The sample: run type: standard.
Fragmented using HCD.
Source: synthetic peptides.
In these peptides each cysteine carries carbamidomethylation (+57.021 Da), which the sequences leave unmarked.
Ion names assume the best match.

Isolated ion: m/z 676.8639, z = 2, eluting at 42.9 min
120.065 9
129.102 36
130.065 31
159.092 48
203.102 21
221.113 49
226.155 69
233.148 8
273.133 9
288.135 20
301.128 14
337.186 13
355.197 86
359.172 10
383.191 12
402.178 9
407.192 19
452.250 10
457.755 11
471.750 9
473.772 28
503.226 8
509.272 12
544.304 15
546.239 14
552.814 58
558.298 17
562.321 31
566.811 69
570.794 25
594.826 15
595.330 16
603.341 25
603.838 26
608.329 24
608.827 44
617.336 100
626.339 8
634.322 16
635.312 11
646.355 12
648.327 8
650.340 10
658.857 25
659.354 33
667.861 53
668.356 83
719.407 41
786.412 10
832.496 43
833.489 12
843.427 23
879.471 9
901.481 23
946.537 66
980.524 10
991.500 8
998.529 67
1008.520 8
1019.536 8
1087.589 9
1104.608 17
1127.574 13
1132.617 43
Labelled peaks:
120.065 y1 +T
221.113 y2 +T
407.192 y3 +W
634.322 y5 +LN
901.481 y8 +PGL
998.529 y9 +P
1127.574 y10 +E
226.155 b2 +PK
355.197 b3 +E
452.250 b4 +P
719.407 b7 +PGL
832.496 b8 +L
946.537 b9 +N
473.772 b9^2
1132.617 b10 +W
566.811 b10^2
617.336 b11^2 +T
203.102 y2-18
503.226 y4-18
786.412 y7-18
980.524 y9-18
337.186 b3-18
558.298 b10-17^2
608.329 b11-18^2
608.827 b11-17^2
667.861 precursor-18^2
668.356 precursor-17^2
273.133 internal NW-28
288.135 internal WT
301.128 internal NW
402.178 internal NWT
159.092 imm W
Best match: PKEPPGLLNWTT [firm]
Theoretical neutral mass: 1351.7136 Da
Error: -0.3 ppm
Cleavages seen: 8 of 11
Precursor neutral mass: 1351.713 Da
Residues whose order the peaks leave open: P1-K2, P5-L7